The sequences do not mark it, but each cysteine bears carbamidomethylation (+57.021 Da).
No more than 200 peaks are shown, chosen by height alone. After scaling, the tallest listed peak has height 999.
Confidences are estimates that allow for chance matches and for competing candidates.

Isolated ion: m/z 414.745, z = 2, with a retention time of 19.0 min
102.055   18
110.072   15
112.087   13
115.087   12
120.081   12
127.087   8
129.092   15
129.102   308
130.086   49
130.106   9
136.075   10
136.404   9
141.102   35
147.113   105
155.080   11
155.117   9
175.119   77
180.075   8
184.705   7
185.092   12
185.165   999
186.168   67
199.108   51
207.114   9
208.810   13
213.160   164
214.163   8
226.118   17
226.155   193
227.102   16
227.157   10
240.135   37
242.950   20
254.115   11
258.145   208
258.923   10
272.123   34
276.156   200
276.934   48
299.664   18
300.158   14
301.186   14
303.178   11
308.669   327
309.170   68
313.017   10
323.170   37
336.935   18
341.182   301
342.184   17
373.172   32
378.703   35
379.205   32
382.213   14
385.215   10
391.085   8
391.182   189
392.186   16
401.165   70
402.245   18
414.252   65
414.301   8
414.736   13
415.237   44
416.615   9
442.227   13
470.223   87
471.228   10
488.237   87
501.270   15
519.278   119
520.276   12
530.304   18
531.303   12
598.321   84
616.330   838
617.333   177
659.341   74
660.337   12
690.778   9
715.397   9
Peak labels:
  147.113 y1 +K
  276.156 y2 +E
  391.182 y3 +D
  519.278 y4 +K
  616.330 y5 +P
  308.669 y5 2+
  715.397 y6 +V
  213.160 b2 +LV
  129.102 y1-H2O
  130.086 y1-NH3
  258.145 y2-H2O
  373.172 y3-H2O
  501.270 y4-H2O
  598.321 y5-H2O
  299.664 y5-H2O 2+
  300.158 y5-NH3 2+
  185.165 a2
  226.155 internal-PK
  341.182 internal-PKD
  470.223 internal-PKDE
  102.055 imm(E)
  130.106 y1-H2O isotope
  186.168 a2 isotope
  214.163 b2 isotope
  227.157 internal-PK isotope
  309.170 y5 2+ isotope
  342.184 internal-PKD isotope
  392.186 y3 isotope
  471.228 internal-PKDE isotope
  520.276 y4 isotope
  617.333 y5 isotope
Possible peptides:
#1 LVPKDEK 99%
Modifications: none | Elemental formula: C37H65N9O12 | Theoretical neutral mass: 827.4753 Da | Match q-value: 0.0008 | Source protein: E3 ubiquitin-protein ligase HUWE1 (HUWE1, Q7Z6Z7) | Protein's organism: Homo sapiens

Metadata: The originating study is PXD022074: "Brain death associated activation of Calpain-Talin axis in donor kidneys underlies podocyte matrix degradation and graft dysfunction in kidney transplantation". Organism of origin: Homo sapiens. Sample details: run type: fraction series; material: kidney cortex biopsy, pooled; fraction: gel slice 02. The peptides come from proteins digested with trypsin. The experiment used Q Exactive HF as its mass spectrometer.